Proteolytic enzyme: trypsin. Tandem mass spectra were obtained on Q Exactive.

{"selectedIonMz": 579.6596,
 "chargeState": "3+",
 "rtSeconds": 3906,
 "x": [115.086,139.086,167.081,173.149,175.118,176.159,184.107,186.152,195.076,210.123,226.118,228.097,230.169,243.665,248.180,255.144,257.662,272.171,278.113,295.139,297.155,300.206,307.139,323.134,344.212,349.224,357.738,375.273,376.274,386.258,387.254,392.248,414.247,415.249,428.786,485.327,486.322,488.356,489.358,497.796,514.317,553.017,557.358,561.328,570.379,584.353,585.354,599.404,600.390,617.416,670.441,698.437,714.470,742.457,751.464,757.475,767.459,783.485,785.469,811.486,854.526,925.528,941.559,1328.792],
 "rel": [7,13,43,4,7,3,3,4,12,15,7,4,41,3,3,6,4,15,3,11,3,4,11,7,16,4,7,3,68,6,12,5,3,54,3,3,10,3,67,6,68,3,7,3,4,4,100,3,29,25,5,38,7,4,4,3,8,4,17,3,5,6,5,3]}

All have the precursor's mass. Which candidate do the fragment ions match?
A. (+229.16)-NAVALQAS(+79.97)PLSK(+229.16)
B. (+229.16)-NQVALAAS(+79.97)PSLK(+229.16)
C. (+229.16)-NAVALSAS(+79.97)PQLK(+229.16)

C. Totals of matched b and y ions: 6 for A, 3 for B and 11 for C.

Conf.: 0.99
Fragment ions: 376.274 = y1, 489.358 = y2, 617.416 = y3, 714.470 = y4, 357.738 = y4^2, 344.212 = b1, 415.249 = b2, 514.317 = b3, 585.354 = b4, 698.437 = b5, 785.469 = b6, 599.404 = y3-H2O, 600.390 = y3-NH3, 349.224 = y4-NH3^2, 783.485 = y5-H3PO4, 392.248 = y5-H3PO4^2, 854.526 = y6-H3PO4, 941.559 = y7-H3PO4, 767.459 = b6-H2O, 925.528 = b8-H3PO4, 387.254 = a2, 486.322 = a3, 557.358 = a4, 670.441 = a5, 757.475 = a6, 226.118 = internal PQ, 230.169 = tag ion